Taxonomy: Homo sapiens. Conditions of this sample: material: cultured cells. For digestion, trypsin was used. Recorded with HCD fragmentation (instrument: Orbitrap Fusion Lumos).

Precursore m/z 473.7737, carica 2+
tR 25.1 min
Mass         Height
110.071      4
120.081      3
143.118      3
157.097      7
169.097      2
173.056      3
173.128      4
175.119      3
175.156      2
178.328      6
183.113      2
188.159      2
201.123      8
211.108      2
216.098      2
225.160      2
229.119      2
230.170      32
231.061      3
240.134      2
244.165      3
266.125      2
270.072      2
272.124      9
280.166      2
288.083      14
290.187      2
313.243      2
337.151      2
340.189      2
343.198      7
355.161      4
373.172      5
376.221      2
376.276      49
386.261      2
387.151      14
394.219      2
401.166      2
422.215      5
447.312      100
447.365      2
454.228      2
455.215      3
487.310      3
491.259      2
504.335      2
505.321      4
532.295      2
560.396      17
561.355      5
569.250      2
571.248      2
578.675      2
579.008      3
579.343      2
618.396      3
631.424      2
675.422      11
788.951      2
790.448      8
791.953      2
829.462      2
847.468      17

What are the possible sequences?
VGDDIAK[TMT6plex] (0.99)

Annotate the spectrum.
y1 (376.276), y2 (447.312), y3 (560.396), y4 (675.422), y5 (790.448), y6 (847.468), b2 (157.097), b3 (272.124), b4 (387.151), y6-H2O (829.462), internal-GD (173.056), internal-DI-CO (201.123), internal-DI (229.119), internal-DD (231.061), internal-GDD (288.083), internal-GDDI (401.166), cleaved tag (230.170)